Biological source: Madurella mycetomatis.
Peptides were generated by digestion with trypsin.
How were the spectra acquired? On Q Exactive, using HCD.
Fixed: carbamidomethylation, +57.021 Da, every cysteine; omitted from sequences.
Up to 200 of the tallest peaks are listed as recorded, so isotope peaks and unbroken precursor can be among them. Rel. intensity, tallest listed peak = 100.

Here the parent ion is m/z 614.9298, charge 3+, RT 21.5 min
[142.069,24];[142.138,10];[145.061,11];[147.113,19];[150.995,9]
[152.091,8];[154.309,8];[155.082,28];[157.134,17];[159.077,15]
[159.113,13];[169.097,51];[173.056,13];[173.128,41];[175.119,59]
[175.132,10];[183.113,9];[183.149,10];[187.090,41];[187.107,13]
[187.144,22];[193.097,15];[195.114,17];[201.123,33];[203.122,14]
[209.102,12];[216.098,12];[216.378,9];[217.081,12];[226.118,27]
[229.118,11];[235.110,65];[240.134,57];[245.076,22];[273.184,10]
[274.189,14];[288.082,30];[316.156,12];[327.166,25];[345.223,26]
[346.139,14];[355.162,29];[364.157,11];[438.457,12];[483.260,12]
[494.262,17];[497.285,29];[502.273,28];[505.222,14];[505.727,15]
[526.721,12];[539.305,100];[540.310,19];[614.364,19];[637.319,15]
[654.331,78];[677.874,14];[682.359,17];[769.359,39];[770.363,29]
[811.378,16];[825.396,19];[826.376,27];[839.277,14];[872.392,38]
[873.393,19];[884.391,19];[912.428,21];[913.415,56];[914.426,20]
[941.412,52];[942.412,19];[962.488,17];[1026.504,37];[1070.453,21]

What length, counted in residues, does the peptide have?
It contains 18 residues.

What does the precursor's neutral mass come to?
1841.768 Da, obtained as 3 × (m/z − 1.00728).

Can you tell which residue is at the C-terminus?
Arginine, R.

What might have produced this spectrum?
{"VSALDGDDEGDDN[Deamidated]GHAVR": "99%"}

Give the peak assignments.
a2 159.113
b2-H2O 169.097
y1 175.119
b2 187.107
b3-H2O 240.134
y2 274.189
int. DGD 288.082
y3 345.223
y10-H2O^2 526.721
y5 539.305
y5 M+1 540.310
y6 654.331
y7 769.359
y7 M+1 770.363
y8 884.391
y9 941.412
y9 M+1 942.412
y10 1070.453

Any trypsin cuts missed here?
No, none.

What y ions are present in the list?
y1, y2, y3, y5, y6, y7, y8, y9 and y10.